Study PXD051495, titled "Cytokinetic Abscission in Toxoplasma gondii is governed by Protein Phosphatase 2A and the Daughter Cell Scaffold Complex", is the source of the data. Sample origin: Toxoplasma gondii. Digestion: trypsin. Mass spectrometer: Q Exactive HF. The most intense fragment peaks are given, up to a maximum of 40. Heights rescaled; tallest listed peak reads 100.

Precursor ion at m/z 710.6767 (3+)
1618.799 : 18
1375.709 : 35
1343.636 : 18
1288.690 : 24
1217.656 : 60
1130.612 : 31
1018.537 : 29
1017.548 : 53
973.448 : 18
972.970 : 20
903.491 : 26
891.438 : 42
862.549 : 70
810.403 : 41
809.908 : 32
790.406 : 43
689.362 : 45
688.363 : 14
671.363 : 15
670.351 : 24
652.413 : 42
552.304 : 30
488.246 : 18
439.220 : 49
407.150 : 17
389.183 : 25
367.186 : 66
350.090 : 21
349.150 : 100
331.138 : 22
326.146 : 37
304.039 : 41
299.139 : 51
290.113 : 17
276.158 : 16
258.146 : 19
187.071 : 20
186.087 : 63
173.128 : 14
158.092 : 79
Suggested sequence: NAYYGGESASLNLTHLYEK
Confidence: secure
Modifications: none
Chemical formula: C95H140N24O32
Precursor mass error: +0.8 ppm
Bond coverage: 14 of 18
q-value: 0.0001
Source protein: Rab GDP dissociation inhibitor (TGME49_202380, A0A125YTR8)
Taxon: Toxoplasma gondii
Residues whose order the peaks leave open: N1-A2, G5-E7, E18-K19
Matched peaks: 276.158 [y2+], 439.220 [y3+], 552.304 [y4+], 689.362 [y5+], 790.406 [y6+], 903.491 [y7+], 1017.548 [y8+], 1130.612 [y9+], 1217.656 [y10+], 1288.690 [y11+], 1375.709 [y12+], 688.363 [y12++], 1618.799 [y15+], 809.908 [y15++], 891.438 [y16++], 972.970 [y17++], 186.087 [b2+], 349.150 [b3+], 258.146 [y2-H2O+], 331.138 [b3-H2O+], 158.092 [a2+], 187.071 [int GE], 810.403 [y15++ isotope]